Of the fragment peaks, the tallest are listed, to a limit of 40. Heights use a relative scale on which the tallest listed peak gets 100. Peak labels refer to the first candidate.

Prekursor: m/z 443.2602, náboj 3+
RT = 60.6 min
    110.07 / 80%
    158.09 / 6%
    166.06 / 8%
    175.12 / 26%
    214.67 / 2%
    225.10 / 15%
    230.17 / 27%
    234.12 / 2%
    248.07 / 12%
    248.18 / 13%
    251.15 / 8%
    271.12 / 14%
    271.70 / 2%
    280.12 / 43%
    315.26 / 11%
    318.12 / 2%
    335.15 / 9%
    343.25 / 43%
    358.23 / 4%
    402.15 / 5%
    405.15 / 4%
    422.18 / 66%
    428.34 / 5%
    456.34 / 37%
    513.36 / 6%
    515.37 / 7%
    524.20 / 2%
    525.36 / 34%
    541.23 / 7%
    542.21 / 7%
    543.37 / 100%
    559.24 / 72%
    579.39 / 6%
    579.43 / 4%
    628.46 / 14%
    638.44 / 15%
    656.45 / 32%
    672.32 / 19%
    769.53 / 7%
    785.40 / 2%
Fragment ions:
- y1, 175.12
- y2, 335.15
- y3, 422.18
- y4, 559.24
- y4++, 280.12
- y5, 672.32
- y6, 785.40
- b1, 343.25
- b2, 456.34
- b3, 543.37
- b4, 656.45
- b5, 769.53
- y1-NH3, 158.09
- y2-NH3, 318.12
- y3-NH3, 405.15
- y4-H2O, 541.23
- y4-NH3, 542.21
- y4-H2O++, 271.12
- b3-H2O, 525.36
- b4-H2O, 638.44
- a1, 315.26
- a2, 428.34
- a3, 515.37
- a4, 628.46
- internal HS, 225.10
- internal SC(cam), 248.07
- internal IH, 251.15
- H immonium, 110.07
- whole tag, 230.17
First choice: (tmt)-LISIIHSC(cam)R
P(correct): 0.99
Precursor mass error: -4.3 ppm
Share of listed intensity explained: 93%
Cleavages seen: 8 of 8

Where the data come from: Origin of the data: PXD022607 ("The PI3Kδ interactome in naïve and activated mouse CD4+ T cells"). Organism(s): Mus musculus. Experimental condition: material: CD4+ T cell blasts; extract: streptavidin affinity purification; mixed: p110δ-AviTag vs control pull-down, unstimulated vs TCR-stimulated. Proteins were subjected to digestion with trypsin. The measurements used Q Exactive Plus as the mass spectrometer and HCD for fragmentation.